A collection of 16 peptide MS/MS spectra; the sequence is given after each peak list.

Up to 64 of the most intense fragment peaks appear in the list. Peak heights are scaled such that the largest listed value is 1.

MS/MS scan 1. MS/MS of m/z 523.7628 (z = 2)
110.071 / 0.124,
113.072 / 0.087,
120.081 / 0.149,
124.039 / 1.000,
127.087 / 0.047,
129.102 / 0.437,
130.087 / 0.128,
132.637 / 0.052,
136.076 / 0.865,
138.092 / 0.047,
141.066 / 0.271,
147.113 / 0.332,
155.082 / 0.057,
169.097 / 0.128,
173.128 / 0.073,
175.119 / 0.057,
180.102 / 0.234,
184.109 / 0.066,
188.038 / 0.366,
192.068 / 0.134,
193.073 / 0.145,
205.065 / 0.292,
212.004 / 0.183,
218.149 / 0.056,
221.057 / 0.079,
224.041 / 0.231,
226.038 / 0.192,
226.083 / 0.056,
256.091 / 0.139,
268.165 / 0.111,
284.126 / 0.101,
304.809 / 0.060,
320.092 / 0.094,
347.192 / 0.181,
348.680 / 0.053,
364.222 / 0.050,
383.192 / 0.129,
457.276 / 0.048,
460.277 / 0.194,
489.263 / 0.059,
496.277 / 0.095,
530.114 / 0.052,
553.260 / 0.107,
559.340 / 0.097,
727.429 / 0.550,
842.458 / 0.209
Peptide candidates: {"GM(ox)DPAVLAEK": 0.99}
Peaks accounted for: y1-H2O+ at 129.102, y1-NH3+ at 130.087, b2-CH4SO+ at 141.066, y1+ at 147.113, b2+ at 205.065, b3-CH4SO+ at 256.091, internal PAV at 268.165, internal DPA at 284.126, b3+ at 320.092, y3+ at 347.192, y7++ at 364.222, internal DPAV at 383.192, y4+ at 460.277, y5+ at 559.340, y7+ at 727.429, y8+ at 842.458

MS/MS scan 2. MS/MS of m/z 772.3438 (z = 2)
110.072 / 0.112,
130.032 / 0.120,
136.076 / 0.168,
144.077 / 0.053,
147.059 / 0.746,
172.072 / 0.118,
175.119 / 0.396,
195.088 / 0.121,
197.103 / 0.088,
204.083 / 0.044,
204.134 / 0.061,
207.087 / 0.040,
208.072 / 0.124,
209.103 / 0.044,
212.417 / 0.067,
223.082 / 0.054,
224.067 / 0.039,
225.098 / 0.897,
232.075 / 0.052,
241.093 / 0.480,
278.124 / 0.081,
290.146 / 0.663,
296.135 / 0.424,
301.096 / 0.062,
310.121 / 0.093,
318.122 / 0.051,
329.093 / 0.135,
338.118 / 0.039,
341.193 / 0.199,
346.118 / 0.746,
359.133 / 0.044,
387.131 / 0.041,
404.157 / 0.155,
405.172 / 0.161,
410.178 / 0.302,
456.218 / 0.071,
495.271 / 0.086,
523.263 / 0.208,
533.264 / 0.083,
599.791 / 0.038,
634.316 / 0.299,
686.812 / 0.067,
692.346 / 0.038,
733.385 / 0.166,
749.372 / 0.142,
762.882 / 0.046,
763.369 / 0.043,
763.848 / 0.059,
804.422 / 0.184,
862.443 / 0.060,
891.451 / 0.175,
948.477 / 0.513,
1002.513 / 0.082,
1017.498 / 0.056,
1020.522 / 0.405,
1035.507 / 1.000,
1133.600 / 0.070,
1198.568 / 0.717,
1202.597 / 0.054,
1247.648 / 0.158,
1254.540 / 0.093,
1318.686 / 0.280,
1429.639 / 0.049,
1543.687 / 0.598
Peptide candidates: {"NGC[+71.0371]YSGSAVTKDDR": 0.90}
Peaks accounted for: Y immonium at 136.076, a2+ at 144.077, b2+ at 172.072, y1+ at 175.119, internal GC[+71.0371] at 232.075, y2+ at 290.146, internal C[+71.0371]Y-CO at 310.121, a3+ at 318.122, b3-NH3+ at 329.093, internal C[+71.0371]Y at 338.118, b3+ at 346.118, y3+ at 405.172, y4+ at 533.264, y11++ at 599.791, y5+ at 634.316, y12++ at 686.812, y6+ at 733.385, y7+ at 804.422, y8+ at 891.451, y9+ at 948.477, y10-H2O+ at 1017.498, y10+ at 1035.507, y11+ at 1198.568, b12+ at 1254.540, y13+ at 1429.639, precursor+ at 1543.687

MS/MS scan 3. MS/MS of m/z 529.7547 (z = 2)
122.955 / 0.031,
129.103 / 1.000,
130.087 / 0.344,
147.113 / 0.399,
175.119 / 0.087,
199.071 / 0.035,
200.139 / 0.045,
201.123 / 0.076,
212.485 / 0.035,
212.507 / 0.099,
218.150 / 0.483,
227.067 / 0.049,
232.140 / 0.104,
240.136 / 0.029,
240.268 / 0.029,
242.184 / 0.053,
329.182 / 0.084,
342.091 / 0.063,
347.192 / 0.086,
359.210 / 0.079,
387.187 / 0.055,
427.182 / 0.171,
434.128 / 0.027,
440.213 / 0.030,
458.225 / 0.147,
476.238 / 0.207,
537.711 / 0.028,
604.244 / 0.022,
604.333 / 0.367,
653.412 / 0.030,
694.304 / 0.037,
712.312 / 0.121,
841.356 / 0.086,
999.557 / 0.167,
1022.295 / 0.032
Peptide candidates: {"(pyro)-QDDIKEEAK": 0.99}
Peaks accounted for: y1-H2O+ at 129.103, y1-NH3+ at 130.087, y1+ at 147.113, a2+ at 199.071, y2-H2O+ at 200.139, y2-NH3+ at 201.123, y2+ at 218.150, b2+ at 227.067, internal IK at 242.184, y3-H2O+ at 329.182, b3+ at 342.091, y3+ at 347.192, y6++ at 359.210, internal KEE at 387.187, y4-H2O+ at 458.225, y4+ at 476.238, y5+ at 604.333, b6-H2O+ at 694.304, b6+ at 712.312, b7+ at 841.356

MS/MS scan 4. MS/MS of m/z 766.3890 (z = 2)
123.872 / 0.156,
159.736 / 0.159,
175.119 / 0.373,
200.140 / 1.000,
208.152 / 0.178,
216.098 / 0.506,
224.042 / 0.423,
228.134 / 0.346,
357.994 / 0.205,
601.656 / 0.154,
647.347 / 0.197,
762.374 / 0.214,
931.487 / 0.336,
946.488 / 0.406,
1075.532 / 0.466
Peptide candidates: {"NTLQEAIDAGGSTVR": 0.90}
Peaks accounted for: y1+ at 175.119, b2+ at 216.098, y7+ at 647.347, y8+ at 762.374, y10+ at 946.488, y11+ at 1075.532

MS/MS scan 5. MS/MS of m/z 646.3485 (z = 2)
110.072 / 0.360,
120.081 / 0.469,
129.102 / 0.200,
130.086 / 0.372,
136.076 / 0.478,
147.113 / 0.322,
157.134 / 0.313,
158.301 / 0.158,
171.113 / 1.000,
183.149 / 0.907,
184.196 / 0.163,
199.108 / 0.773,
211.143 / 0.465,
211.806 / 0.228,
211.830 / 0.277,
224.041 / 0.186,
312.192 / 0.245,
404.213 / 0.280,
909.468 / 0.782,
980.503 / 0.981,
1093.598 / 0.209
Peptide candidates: {"TPIAGFSLTQEK": 0.90}
Peaks accounted for: F immonium at 120.081, y1-H2O+ at 129.102, y1-NH3+ at 130.086, y1+ at 147.113, a2+ at 171.113, internal PI-CO at 183.149, b2+ at 199.108, internal PI at 211.143, b3+ at 312.192, y3+ at 404.213, y8+ at 909.468, y9+ at 980.503, y10+ at 1093.598

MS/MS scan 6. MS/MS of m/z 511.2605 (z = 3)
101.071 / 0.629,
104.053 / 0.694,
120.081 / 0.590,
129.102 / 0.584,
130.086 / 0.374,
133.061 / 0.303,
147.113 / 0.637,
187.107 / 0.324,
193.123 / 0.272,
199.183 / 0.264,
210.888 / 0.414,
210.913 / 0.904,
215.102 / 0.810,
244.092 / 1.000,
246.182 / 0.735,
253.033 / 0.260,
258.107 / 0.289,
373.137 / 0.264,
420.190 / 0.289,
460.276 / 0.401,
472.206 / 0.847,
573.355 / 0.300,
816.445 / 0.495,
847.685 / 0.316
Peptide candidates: {"VDQEMLDQIDVVK": 0.99}
Peaks accounted for: Q immonium at 101.071, M immonium at 104.053, y1-H2O+ at 129.102, y1-NH3+ at 130.086, y1+ at 147.113, a2+ at 187.107, b2+ at 215.102, internal DQ at 244.092, y2+ at 246.182, internal QE at 258.107, internal DQE at 373.137, y4+ at 460.276, b4+ at 472.206, y5+ at 573.355, y7+ at 816.445

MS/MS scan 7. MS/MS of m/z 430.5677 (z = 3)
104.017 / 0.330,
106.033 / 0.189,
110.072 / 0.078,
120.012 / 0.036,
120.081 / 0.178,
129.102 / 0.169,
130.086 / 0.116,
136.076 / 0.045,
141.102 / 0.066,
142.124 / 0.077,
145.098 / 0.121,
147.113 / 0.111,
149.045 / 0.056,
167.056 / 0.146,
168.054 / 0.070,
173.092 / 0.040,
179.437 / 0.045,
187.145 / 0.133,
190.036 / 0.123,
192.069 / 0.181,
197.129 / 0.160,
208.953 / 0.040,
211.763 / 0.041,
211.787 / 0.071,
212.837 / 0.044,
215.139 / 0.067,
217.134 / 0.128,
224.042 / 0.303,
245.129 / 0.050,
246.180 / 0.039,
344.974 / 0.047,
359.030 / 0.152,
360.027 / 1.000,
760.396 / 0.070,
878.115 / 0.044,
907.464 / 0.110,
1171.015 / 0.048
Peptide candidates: {"ITAPFETHFVK": 0.99}
Peaks accounted for: H immonium at 110.072, F immonium at 120.081, y1-H2O+ at 129.102, y1-NH3+ at 130.086, y1+ at 147.113, a2+ at 187.145, y3++ at 197.129, b2+ at 215.139, y2+ at 246.180, b7+ at 760.396, y7+ at 907.464

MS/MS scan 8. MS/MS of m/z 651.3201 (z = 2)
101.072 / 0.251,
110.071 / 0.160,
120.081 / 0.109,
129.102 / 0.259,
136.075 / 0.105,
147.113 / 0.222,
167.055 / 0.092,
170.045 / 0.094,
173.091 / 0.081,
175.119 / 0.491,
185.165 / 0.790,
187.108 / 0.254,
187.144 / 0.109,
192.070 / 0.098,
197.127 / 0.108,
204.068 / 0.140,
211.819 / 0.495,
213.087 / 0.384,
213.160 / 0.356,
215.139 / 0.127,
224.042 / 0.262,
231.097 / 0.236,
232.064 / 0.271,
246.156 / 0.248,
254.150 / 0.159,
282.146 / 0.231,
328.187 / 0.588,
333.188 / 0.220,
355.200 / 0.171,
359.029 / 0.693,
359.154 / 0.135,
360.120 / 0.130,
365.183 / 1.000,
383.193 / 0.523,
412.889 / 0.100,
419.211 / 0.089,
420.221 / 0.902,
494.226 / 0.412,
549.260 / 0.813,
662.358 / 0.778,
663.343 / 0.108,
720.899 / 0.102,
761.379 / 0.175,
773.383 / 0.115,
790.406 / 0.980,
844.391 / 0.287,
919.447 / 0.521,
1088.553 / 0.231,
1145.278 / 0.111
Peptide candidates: {"(pyro)-QGLTEQLESSAR": 0.99}
Peaks accounted for: Q immonium at 101.072, y1+ at 175.119, internal LT-CO at 187.144, internal LT-H2O at 197.127, internal TE-H2O at 213.087, internal LT at 215.139, internal TE at 231.097, y2+ at 246.156, a3+ at 254.150, b3+ at 282.146, y3+ at 333.188, a4+ at 355.200, internal TEQ at 359.154, b4-H2O+ at 365.183, b4+ at 383.193, y4+ at 420.221, b5-H2O+ at 494.226, y5+ at 549.260, y7-NH3+ at 773.383, y7+ at 790.406, y8+ at 919.447

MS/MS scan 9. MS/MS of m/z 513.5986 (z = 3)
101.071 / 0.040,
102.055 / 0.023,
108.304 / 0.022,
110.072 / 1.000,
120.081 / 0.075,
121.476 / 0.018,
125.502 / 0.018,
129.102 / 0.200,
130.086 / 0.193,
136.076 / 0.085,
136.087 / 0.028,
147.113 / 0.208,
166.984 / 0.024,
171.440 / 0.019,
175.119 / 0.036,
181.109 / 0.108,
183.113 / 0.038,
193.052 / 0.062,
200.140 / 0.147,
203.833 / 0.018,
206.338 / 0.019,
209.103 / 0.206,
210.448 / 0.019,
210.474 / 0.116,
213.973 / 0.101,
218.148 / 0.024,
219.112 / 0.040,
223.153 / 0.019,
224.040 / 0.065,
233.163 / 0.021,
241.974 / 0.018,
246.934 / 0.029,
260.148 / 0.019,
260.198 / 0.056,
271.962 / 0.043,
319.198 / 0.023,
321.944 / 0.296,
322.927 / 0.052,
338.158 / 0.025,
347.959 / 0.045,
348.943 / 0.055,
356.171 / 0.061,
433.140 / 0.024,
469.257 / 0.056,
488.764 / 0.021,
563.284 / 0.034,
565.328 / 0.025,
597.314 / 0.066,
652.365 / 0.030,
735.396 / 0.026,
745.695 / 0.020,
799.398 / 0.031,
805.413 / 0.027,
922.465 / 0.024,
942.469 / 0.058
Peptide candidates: {"HAFLQHIEC[+71.0371]EIK": 0.90}
Peaks accounted for: Q immonium at 101.071, E immonium at 102.055, H immonium at 110.072, F immonium at 120.081, y1-H2O+ at 129.102, y1-NH3+ at 130.086, y1+ at 147.113, a2+ at 181.109, b2+ at 209.103, internal AF at 219.112, y2+ at 260.198, b3-H2O+ at 338.158, b3+ at 356.171, internal EC[+71.0371]E at 433.140, b4+ at 469.257, y4+ at 563.284, b5+ at 597.314, y6+ at 805.413, y7+ at 942.469

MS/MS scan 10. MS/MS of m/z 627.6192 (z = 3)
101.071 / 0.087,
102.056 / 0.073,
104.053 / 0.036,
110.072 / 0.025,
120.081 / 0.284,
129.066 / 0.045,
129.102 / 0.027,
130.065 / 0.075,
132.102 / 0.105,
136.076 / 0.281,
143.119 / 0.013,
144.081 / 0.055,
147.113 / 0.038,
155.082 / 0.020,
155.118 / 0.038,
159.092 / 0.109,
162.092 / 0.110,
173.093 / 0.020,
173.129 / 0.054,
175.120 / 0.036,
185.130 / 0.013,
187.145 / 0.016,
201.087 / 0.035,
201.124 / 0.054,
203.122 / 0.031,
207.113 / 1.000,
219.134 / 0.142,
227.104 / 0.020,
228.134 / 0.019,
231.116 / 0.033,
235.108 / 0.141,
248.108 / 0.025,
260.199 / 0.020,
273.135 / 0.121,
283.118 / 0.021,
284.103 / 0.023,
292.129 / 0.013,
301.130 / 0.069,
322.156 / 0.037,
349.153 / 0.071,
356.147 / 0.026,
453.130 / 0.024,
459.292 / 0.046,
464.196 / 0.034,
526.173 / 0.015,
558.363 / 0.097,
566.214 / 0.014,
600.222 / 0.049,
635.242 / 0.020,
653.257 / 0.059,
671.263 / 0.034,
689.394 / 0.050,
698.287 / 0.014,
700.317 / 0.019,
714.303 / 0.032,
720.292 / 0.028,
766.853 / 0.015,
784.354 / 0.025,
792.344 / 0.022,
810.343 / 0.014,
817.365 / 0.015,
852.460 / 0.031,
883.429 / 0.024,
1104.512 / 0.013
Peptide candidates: {"QYSC[+71.0371]NPRAIYEYM[+15.9949]R": 0.90}
Peaks accounted for: a1+ at 101.071, E immonium at 102.056, M immonium at 104.053, Y immonium at 136.076, y1+ at 175.120, b2+ at 292.129, y2+ at 322.156, b9+ at 1104.512

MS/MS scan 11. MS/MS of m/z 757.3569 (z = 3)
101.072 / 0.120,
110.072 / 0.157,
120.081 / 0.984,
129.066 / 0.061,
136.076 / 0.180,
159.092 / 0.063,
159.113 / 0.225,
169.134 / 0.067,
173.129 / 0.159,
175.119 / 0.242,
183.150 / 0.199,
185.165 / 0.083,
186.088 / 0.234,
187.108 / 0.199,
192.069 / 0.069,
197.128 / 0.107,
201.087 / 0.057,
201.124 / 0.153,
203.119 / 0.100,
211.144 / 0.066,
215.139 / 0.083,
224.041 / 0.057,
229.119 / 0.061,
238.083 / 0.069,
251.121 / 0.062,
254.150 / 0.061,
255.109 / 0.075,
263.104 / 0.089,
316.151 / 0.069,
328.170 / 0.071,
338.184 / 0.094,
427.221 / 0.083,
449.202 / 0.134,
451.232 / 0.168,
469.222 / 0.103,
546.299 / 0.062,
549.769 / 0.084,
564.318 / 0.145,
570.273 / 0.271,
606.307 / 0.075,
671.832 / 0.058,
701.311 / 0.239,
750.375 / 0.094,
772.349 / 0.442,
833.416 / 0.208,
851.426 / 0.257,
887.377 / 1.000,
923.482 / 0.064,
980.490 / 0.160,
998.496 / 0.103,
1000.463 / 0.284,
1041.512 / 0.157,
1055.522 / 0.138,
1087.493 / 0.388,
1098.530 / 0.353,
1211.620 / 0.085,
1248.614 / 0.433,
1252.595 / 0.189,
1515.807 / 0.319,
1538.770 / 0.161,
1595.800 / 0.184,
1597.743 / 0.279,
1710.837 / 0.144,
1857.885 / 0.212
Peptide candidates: {"EAIHIADTFGQSLDAMTMYR": 0.99}
Peaks accounted for: Q immonium at 101.072, H immonium at 110.072, F immonium at 120.081, Y immonium at 136.076, internal SL-CO at 173.129, y1+ at 175.119, internal GQ at 186.088, b2+ at 201.087, internal SL at 201.124, internal LD at 229.119, internal SLD at 316.151, y2+ at 338.184, b4+ at 451.232, y3+ at 469.222, b5-H2O+ at 546.299, b5+ at 564.318, y4+ at 570.273, y5+ at 701.311, b7+ at 750.375, y6+ at 772.349, b8-H2O+ at 833.416, b8+ at 851.426, y7+ at 887.377, b9-H2O+ at 980.490, b9+ at 998.496, y8+ at 1000.463, b10+ at 1055.522, y9+ at 1087.493, b12-H2O+ at 1252.595

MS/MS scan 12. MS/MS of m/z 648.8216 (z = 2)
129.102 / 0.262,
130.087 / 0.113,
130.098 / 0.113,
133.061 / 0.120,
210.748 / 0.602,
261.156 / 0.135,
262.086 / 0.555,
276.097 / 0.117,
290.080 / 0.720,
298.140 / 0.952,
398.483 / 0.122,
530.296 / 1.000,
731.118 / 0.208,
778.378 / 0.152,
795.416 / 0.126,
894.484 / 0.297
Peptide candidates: {"DC[+71.0371]IVQHPATNK": 0.90}
Peaks accounted for: y1-H2O+ at 129.102, y1-NH3+ at 130.087, y2+ at 261.156, a2+ at 262.086, b2+ at 290.080, y5+ at 530.296, y7+ at 795.416, y8+ at 894.484

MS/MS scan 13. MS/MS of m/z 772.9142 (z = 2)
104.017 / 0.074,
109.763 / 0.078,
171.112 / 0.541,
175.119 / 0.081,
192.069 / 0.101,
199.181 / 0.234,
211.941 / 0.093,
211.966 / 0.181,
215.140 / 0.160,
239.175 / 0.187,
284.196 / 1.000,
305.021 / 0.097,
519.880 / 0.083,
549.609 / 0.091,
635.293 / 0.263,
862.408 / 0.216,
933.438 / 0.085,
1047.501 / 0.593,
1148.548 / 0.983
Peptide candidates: {"VALITGGAGGIGSAAC[+71.0371]R": 0.90}
Peaks accounted for: b2+ at 171.112, y1+ at 175.119, internal IT at 215.140, b3+ at 284.196, y6+ at 635.293, y9+ at 862.408, y12+ at 1047.501, y13+ at 1148.548

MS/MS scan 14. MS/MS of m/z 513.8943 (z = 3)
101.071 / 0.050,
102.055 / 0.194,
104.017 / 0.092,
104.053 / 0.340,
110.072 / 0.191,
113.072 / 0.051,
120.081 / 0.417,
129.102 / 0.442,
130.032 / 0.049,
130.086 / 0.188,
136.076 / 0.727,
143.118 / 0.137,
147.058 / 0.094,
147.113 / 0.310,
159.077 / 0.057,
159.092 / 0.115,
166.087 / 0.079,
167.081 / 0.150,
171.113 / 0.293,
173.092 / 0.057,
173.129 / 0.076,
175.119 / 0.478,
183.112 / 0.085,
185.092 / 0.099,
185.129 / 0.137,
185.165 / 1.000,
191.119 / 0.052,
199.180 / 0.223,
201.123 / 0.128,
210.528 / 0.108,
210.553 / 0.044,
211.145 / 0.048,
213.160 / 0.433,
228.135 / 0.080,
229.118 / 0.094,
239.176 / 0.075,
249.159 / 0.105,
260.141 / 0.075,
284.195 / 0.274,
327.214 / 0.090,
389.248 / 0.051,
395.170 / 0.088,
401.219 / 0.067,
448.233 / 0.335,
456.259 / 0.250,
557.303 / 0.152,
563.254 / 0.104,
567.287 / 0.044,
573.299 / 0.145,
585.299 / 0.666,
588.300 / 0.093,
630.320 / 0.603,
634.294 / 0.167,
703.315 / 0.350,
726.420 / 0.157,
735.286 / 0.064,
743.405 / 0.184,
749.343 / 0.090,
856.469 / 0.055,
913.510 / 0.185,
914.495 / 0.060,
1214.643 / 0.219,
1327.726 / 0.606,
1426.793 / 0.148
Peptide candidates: {"RGLEEM[+15.9949]C[+71.0371]ADSWR": 0.90}
Peaks accounted for: E immonium at 102.055, M immonium at 104.053, W immonium at 159.092, y1+ at 175.119, b3+ at 327.214, y3+ at 448.233, b4+ at 456.259, a5+ at 557.303, y4+ at 563.254, b5-H2O+ at 567.287, b5+ at 585.299, y5+ at 634.294

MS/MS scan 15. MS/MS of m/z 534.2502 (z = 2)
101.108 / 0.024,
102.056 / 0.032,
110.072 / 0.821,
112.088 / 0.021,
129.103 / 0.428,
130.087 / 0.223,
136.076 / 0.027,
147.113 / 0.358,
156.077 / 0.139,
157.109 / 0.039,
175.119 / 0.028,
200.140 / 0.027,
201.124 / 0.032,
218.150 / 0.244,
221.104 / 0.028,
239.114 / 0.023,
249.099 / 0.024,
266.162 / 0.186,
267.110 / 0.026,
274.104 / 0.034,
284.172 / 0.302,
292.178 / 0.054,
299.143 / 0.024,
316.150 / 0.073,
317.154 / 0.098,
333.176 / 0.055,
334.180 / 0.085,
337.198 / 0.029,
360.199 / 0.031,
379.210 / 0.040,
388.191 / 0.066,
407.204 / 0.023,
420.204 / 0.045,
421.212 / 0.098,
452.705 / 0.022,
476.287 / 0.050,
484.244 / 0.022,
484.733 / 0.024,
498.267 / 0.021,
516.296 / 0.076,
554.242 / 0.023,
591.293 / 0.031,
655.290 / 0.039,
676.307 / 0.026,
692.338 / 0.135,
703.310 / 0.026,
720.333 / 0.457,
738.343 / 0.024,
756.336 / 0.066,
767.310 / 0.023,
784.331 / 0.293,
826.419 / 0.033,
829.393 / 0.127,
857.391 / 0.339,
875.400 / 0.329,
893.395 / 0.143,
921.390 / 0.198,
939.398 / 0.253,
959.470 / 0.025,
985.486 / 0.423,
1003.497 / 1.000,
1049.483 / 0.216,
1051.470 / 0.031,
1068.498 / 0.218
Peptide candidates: {"RYSM(ox)TEHK": 0.99}
Peaks accounted for: K immonium at 101.108, E immonium at 102.056, H immonium at 110.072, R-NH3 immonium at 112.088, y1-H2O+ at 129.103, y1-NH3+ at 130.087, Y immonium at 136.076, y1+ at 147.113, y2-H2O+ at 266.162, y2+ at 284.172, a2+ at 292.178, a3+ at 379.210, b3+ at 407.204, b4+ at 554.242, b5-CH4SO+ at 591.293, b5+ at 655.290, b6-CH4SO+ at 720.333, a6+ at 756.336, b6-NH3+ at 767.310, b6+ at 784.331, b7-CH4SO+ at 857.391, a7+ at 893.395, b7+ at 921.390

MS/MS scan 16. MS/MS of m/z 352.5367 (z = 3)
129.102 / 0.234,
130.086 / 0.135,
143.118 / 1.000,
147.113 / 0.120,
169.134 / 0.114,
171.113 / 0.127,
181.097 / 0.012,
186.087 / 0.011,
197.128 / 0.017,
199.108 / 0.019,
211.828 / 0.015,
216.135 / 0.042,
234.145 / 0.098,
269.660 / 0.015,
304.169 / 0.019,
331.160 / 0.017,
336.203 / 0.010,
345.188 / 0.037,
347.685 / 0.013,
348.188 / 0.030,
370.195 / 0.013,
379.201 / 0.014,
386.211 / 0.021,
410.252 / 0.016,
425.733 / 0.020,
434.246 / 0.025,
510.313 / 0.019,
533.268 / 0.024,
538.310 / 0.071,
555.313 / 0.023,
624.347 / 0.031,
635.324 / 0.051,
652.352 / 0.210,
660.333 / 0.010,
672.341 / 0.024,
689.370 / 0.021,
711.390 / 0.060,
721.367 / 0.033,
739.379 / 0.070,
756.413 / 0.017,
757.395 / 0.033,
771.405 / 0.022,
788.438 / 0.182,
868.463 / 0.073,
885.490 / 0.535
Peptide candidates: {"GLPVRGQNSK": 0.99}
Peaks accounted for: y1-H2O+ at 129.102, y1-NH3+ at 130.086, a2+ at 143.118, y1+ at 147.113, internal PV-CO at 169.134, b2+ at 171.113, internal GQ at 186.087, internal PV at 197.128, y2-H2O+ at 216.135, y2+ at 234.145, y3-NH3+ at 331.160, y6++ at 345.188, y3+ at 348.188, y7-NH3++ at 386.211, internal PVRG at 410.252, y8-H2O++ at 434.246, y5+ at 533.268, internal PVRGQ at 538.310, internal PVRGQN at 652.352, y6-NH3+ at 672.341, y6+ at 689.370, y7-NH3+ at 771.405, y7+ at 788.438, y8-NH3+ at 868.463, y8+ at 885.490

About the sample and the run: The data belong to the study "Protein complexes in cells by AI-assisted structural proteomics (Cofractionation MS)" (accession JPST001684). Sample species: Bacillus subtilis subsp. subtilis str. 168. Enzyme used for proteolysis: trypsin. MS used: Q Exactive.